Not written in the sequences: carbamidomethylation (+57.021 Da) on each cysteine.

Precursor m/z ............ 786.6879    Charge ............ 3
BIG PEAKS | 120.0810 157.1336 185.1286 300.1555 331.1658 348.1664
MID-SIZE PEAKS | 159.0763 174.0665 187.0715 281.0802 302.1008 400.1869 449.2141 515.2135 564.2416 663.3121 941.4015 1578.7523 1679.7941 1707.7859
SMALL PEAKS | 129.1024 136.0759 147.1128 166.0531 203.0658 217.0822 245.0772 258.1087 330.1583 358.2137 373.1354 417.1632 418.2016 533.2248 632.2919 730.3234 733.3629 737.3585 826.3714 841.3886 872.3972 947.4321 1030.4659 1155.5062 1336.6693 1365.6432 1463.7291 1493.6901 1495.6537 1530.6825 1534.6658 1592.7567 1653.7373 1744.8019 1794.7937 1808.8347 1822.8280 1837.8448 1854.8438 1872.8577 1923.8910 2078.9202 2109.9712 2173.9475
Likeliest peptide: LADADEGGVAAGLGALDSPFLVDM[Oxidation] with a calcium ion in place of two protons (+37.947 Da); the site is not settled (40%)
Peak annotations:
immonium F: 120.0810
a2: 157.1336
b3: 300.1555
b2: 185.1286
y18-CH4SO: 1679.7941
DAD internal: 302.1008
y2: 281.0802
y15: 1530.6825
y19-CH4SO: 1808.8347
y1: 166.0531
ADAD internal: 373.1354
y2-CH4SO: 217.0822
b17: 1534.6658
y6: 737.3585
PFL internal: 358.2137
ADA internal: 258.1087

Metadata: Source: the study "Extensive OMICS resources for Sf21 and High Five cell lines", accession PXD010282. Species listed for the study: Spodoptera frugiperda and Trichoplusia ni. Recorded for this sample: strain: Sf21; material: cells; extract: tryptic peptides, high pH reversed-phase prefractionated; method: MaxQuant Andromeda peak list, HCD FTMS. Cleaved with trypsin. Where isotope peaks gave a fragment's charge, it was converted to its singly charged m/z.